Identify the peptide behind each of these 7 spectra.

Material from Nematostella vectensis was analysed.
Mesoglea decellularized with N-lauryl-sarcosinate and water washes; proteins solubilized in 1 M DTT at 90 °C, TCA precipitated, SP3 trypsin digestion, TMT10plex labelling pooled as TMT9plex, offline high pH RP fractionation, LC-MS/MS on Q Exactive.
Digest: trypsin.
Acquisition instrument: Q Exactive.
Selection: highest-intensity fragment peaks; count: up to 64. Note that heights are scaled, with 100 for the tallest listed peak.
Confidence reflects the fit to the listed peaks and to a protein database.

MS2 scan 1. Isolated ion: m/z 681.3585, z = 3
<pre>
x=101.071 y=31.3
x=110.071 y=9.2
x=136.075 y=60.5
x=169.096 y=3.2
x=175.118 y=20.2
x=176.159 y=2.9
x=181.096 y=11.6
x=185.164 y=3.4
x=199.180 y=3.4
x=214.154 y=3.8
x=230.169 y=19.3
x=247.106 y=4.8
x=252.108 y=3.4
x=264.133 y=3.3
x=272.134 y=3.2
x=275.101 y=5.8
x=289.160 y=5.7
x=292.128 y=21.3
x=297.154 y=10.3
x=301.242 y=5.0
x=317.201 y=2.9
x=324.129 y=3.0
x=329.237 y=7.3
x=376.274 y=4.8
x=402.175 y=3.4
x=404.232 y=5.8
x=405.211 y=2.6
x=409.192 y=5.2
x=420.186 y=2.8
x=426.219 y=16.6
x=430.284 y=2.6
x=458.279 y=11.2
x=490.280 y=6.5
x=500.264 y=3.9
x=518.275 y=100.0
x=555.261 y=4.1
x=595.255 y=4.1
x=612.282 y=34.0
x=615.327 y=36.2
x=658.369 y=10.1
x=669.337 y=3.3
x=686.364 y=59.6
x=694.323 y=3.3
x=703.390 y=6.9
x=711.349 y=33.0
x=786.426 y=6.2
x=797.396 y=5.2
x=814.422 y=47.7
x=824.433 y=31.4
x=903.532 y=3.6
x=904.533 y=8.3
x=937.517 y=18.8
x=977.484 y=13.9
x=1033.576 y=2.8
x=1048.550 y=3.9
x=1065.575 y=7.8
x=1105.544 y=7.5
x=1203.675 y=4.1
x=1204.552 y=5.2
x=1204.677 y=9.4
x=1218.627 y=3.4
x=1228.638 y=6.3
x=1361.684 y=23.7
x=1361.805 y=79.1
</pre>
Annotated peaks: 101.071 imm Q, 110.071 imm H, 136.075 imm Y, 169.096 PA internal, 175.118 y1, 230.169 whole tag, 252.108 HN internal, 264.133 QY-CO internal, 272.134 y2-NH3, 289.160 y2, 292.128 QY internal, 297.154 PAQ internal, 317.201 b1, 324.129 GEH internal, 404.232 b2, 405.211 YQI internal, 409.192 y3-NH3, 420.186 QYQ internal, 426.219 y3, 490.280 a3, 500.264 b3-H2O, 518.275 b3, 555.261 y4, 595.255 y5-NH3, 612.282 y5, 615.327 b4, 658.369 a5, 669.337 b5-NH3, 686.364 b5, 694.323 y6-NH3, 711.349 y6, 786.426 a6, 797.396 b6-NH3, 814.422 b6, 824.433 y7, 937.517 y8, 977.484 b7, 1048.550 y9-NH3, 1065.575 y9, 1105.544 b8, 1218.627 b9, 1228.638 y10
Likeliest peptide: [TMT6plex]-SSNPAQYQIIVGEHNR
Match confidence: 99%
Not ruled out: none
Formula: C85[13C]4H141N26[15N]O28
Precursor error: -0.4 ppm
Explained intensity: 76%
Bonds covered: 15 of 15
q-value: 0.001
Precursor neutral mass: 2041.054 Da
Order not shown by the fragments: none

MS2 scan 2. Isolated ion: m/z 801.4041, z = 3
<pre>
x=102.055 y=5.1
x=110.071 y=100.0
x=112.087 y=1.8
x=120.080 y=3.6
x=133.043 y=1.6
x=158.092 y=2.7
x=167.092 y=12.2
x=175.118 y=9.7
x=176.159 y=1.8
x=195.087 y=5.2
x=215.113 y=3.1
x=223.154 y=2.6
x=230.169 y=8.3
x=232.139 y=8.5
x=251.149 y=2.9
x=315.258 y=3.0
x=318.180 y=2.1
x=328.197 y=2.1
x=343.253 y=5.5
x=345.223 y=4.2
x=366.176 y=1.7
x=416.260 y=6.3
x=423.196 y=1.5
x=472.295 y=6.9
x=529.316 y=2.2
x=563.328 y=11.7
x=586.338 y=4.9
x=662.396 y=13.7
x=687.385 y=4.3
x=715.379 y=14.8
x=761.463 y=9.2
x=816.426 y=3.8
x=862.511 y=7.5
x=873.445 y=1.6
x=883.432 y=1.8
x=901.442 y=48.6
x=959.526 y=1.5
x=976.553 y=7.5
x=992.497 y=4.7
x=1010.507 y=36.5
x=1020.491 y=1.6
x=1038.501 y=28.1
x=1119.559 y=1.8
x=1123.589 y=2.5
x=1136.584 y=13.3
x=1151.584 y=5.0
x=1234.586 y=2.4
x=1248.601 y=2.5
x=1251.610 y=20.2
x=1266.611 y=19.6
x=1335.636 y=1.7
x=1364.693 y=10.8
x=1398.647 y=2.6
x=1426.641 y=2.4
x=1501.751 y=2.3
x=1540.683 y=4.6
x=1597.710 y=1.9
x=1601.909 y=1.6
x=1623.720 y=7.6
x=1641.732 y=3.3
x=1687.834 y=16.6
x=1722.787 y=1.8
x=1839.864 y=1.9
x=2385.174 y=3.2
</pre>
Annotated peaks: 102.055 imm E, 110.071 imm H, 112.087 imm R-NH3, 120.080 imm F, 133.043 imm C(cam), 158.092 y1-NH3, 167.092 GH-CO internal, 175.118 y1, 195.087 GH internal, 215.113 y2-NH3, 223.154 HL-CO internal, 230.169 whole tag, 232.139 y2, 251.149 HL internal, 315.258 a1, 318.180 VFA internal, 328.197 y3-NH3, 343.253 b1, 345.223 y3, 366.176 HLD internal, 416.260 y4, 423.196 GHLD internal, 472.295 b2, 529.316 b3, 563.328 y5, 586.338 b4, 662.396 y6, 687.385 a5, 715.379 b5, 761.463 y7, 862.511 y8, 873.445 a7, 883.432 b7-H2O, 901.442 b7, 959.526 y9-NH3, 976.553 y9, 1010.507 a8, 1020.491 b8-H2O, 1038.501 b8, 1119.559 y10-NH3, 1123.589 a9, 1136.584 y10, 1151.584 b9, 1234.586 y11-NH3, 1248.601 b10-H2O, 1251.610 y11, 1266.611 b10, 1364.693 y12, 1398.647 a11, 1426.641 b11, 1501.751 y13, 1540.683 b12, 1623.720 b13-H2O, 1641.732 b13, 1722.787 b14-H2O, 1839.864 b15
Likeliest peptide: [TMT6plex]-LEGGEEGHLDC[Carbamidomethyl]NTVVFAIGR
Match confidence: 99%
Not ruled out: none
Formula: C100[13C]4H165N28[15N]O34S
Precursor error: +0.2 ppm
Explained intensity: 93%
Bonds covered: 18 of 19
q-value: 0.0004
Precursor neutral mass: 2401.190 Da
Order not shown by the fragments: E6-G7

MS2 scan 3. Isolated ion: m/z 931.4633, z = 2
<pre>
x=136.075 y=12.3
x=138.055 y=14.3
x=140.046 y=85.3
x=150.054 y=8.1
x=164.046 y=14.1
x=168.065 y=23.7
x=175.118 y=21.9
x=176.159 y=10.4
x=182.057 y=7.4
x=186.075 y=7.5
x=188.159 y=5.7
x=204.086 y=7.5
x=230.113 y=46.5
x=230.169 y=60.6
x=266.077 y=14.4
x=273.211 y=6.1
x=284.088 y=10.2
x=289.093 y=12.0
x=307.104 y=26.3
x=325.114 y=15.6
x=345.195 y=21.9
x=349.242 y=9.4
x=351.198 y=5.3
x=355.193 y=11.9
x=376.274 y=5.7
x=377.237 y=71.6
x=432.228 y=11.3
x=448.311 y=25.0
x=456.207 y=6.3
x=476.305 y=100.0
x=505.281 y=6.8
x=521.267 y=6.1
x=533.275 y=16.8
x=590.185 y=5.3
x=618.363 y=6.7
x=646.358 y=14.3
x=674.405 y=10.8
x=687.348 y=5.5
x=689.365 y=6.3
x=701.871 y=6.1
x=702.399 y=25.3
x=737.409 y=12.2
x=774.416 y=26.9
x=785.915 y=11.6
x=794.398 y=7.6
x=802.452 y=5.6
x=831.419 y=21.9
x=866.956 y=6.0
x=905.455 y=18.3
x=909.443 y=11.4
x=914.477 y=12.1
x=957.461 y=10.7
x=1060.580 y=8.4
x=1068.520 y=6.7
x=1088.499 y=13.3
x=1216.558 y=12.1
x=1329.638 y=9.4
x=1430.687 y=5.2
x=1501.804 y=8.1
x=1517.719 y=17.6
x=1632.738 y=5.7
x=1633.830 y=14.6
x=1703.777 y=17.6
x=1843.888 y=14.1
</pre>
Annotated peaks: 136.075 imm Y, 175.118 y1, 230.169 whole tag, 345.195 b1, 432.228 b2, 505.281 a3, 521.267 y5, 533.275 b3, 618.363 a4, 646.358 b4, 774.416 b5, 794.398 y8, 905.455 b6, 957.461 y9, 1068.520 b7, 1088.499 y10, 1216.558 y11, 1329.638 y12, 1430.687 y13, 1517.719 y14
Likeliest peptide: [TMT6plex]-DSTLQMYSSVGTSTR
Match confidence: 99%
Not ruled out: none
Formula: C74[13C]4H129N20[15N]O29S
Precursor error: +1.6 ppm
Explained intensity: 29%
Bonds covered: 9 of 14
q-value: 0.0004
Precursor neutral mass: 1860.912 Da
Order not shown by the fragments: S8-V10, G11-T14

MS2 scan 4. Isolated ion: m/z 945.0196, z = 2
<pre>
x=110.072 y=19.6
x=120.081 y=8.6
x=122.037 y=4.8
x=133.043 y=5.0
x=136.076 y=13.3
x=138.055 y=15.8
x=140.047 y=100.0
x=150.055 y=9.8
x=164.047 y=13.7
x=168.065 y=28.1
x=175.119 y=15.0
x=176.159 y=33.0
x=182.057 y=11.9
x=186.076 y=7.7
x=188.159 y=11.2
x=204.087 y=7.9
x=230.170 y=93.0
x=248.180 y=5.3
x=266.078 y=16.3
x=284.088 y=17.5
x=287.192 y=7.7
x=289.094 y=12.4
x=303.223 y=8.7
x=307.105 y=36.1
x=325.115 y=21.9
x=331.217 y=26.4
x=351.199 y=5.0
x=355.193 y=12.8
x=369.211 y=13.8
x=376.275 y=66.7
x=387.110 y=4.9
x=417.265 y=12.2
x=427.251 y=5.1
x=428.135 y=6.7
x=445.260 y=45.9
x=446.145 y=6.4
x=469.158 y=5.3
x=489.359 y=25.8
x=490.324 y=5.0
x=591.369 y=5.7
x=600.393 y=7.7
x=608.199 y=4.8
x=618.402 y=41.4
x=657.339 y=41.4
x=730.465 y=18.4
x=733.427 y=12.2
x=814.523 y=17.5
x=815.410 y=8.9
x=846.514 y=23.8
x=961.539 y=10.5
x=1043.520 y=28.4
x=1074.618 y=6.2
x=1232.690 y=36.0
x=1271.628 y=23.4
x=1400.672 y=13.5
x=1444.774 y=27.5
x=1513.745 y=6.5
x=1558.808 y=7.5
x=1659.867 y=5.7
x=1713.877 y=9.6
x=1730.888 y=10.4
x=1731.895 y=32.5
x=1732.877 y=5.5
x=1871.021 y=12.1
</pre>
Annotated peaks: 230.170 whole tag, 303.223 a1, 331.217 b1, 376.275 y1, 417.265 a2, 427.251 b2-H2O, 445.260 b2, 489.359 y2, 600.393 y3-H2O, 618.402 y3, 657.339 b4, 733.427 y4, 815.410 b6, 846.514 y5, 961.539 y6, 1043.520 b8, 1074.618 y7, 1232.690 y9, 1271.628 b10, 1400.672 b11, 1444.774 y11, 1513.745 b12, 1558.808 y12
Likeliest peptide: [TMT6plex]-TNPDGTLDLDEIK[TMT6plex]
Match confidence: 99%
Not ruled out: none
Formula: C76[13C]8H139N17[15N]2O29
Precursor error: +2.7 ppm
Explained intensity: 49%
Bonds covered: 10 of 12
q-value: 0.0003
Precursor neutral mass: 1888.025 Da
Order not shown by the fragments: P3-D4, G5-T6

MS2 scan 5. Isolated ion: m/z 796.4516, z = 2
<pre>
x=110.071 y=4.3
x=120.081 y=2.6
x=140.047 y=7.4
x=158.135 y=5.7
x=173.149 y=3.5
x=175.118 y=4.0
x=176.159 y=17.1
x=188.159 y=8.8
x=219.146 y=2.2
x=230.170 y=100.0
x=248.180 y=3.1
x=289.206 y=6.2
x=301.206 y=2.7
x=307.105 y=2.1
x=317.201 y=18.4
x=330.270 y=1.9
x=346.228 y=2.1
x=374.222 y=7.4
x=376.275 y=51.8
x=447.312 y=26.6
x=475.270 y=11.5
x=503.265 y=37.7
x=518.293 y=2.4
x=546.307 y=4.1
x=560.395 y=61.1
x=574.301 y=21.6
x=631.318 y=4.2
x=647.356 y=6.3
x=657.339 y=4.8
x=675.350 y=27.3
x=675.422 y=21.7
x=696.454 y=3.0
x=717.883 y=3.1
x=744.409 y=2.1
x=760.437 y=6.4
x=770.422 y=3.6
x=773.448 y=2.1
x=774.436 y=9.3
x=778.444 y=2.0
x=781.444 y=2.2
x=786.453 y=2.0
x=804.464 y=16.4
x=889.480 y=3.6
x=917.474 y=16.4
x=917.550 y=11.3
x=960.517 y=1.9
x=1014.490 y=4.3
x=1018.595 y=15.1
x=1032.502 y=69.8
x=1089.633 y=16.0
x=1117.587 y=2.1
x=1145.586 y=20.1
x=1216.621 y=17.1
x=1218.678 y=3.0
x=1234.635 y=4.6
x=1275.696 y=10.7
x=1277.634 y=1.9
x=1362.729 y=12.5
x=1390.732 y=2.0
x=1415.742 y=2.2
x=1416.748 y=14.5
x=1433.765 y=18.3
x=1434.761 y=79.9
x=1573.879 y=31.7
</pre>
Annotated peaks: 230.170 whole tag, 289.206 a1, 317.201 b1, 346.228 a2, 374.222 b2, 376.275 y1, 447.312 y2, 475.270 a3, 503.265 b3, 546.307 a4, 560.395 y3, 574.301 b4, 647.356 a5, 657.339 b5-H2O, 675.350 b5, 675.422 y4, 770.422 b6-H2O, 786.453 y5-H2O, 804.464 y5, 889.480 a7, 917.474 b7, 917.550 y6, 1014.490 b8-H2O, 1018.595 y7, 1032.502 b8, 1089.633 y8, 1117.587 a9, 1145.586 b9, 1216.621 b10, 1218.678 y9, 1275.696 y10
Likeliest peptide: [TMT6plex]-SGEATLEDLAK[TMT6plex]
Match confidence: 99%
Not ruled out: none
Formula: C63[13C]8H120N14[15N]2O24
Precursor error: +1.0 ppm
Explained intensity: 70%
Bonds covered: 10 of 10
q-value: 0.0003
Precursor neutral mass: 1590.889 Da
Order not shown by the fragments: none

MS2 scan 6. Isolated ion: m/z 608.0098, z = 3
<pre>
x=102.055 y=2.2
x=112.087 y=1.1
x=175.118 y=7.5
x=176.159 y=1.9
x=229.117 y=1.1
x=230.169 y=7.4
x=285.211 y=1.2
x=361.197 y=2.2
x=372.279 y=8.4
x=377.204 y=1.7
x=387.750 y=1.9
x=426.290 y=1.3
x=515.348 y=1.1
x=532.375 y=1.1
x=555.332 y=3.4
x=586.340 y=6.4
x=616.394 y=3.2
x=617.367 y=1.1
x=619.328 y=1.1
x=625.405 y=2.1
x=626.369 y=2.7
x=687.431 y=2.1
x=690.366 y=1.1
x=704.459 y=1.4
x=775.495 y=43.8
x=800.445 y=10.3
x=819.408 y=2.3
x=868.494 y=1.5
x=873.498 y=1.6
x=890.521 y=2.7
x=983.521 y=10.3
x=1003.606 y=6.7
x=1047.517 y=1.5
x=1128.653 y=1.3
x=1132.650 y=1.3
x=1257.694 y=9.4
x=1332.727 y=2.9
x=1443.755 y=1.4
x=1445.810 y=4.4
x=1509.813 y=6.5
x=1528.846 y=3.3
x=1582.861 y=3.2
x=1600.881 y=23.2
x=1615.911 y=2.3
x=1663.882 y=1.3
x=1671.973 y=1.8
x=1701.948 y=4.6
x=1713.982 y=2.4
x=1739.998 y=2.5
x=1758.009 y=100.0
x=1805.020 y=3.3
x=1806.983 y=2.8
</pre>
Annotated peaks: 102.055 imm E, 112.087 imm R-NH3, 175.118 y1, 230.169 whole tag, 377.204 b1, 426.290 b2-CH4SO, 515.348 y2-NH3, 532.375 y2, 555.332 b3-CH4SO, 616.394 y3-NH3, 619.328 b3, 626.369 b4-CH4SO, 687.431 y4-NH3, 690.366 b4, 704.459 y4, 775.495 y5, 819.408 b5, 868.494 b6-CH4SO, 873.498 y6-NH3, 890.521 y6, 983.521 b7-CH4SO, 1003.606 y7, 1047.517 b7, 1132.650 y8, 1332.727 y10, 1445.810 y11
Likeliest peptide: [TMT6plex]-M[Oxidation]IEAELDAATK[TMT6plex]R
Match confidence: 99%
Not ruled out: none
Formula: C72[13C]8H138N18[15N]2O25S
Precursor error: +0.2 ppm
Explained intensity: 36%
Bonds covered: 10 of 11
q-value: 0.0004
Precursor neutral mass: 1821.008 Da
Order not shown by the fragments: A9-T10

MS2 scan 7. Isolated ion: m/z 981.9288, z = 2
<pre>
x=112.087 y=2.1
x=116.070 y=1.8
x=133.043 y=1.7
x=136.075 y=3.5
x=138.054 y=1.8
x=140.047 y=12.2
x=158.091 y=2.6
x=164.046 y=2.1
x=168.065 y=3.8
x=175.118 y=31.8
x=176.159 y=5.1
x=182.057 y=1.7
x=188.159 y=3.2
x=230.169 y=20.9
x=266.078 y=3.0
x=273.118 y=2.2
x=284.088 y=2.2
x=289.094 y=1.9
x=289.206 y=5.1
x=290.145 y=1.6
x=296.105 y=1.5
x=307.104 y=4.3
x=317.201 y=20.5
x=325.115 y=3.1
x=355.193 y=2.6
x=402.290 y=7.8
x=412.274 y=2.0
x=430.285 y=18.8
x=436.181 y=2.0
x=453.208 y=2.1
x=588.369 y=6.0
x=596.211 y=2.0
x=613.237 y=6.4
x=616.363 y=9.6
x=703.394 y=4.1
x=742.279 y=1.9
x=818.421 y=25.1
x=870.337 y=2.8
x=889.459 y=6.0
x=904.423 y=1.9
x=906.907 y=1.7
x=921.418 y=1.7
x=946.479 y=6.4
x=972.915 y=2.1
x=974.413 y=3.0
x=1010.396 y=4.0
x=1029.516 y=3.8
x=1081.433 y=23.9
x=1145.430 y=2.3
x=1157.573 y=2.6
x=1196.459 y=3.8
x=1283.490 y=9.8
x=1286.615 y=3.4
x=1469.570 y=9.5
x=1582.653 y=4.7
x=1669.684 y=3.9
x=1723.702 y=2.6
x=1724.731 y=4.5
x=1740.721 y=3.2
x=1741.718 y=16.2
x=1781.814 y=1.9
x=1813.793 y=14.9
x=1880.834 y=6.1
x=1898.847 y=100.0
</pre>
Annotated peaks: 112.087 imm R-NH3, 133.043 imm C(cam), 136.075 imm Y, 158.091 y1-NH3, 175.118 y1, 230.169 whole tag, 273.118 y2-NH3, 289.206 a1, 290.145 y2, 317.201 b1, 402.290 a2, 412.274 b2-H2O, 430.285 b2, 436.181 y3-NH3, 453.208 y3, 588.369 a3, 596.211 y4-NH3, 613.237 y4, 616.363 b3, 703.394 b4, 742.279 y5, 818.421 b5, 870.337 y6, 889.459 b6, 946.479 b7, 972.915 p-H2O(2+), 1010.396 y8-CH4SO, 1029.516 b8-CH4SO, 1081.433 y9-CH4SO, 1145.430 y9, 1157.573 b9-CH4SO, 1196.459 y10-CH4SO, 1283.490 y11-CH4SO, 1286.615 b10-CH4SO, 1469.570 y12-CH4SO, 1582.653 y13-CH4SO, 1724.731 b13-CH4SO
Likeliest peptide: [TMT6plex]-SLWSDAGM[Oxidation]QEC[Carbamidomethyl]YDR
Match confidence: 99%
Not ruled out: none
Formula: C79[13C]4H124N21[15N]O29S2
Precursor error: -1.0 ppm
Explained intensity: 57%
Bonds covered: 13 of 13
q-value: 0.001
Precursor neutral mass: 1961.843 Da
Order not shown by the fragments: none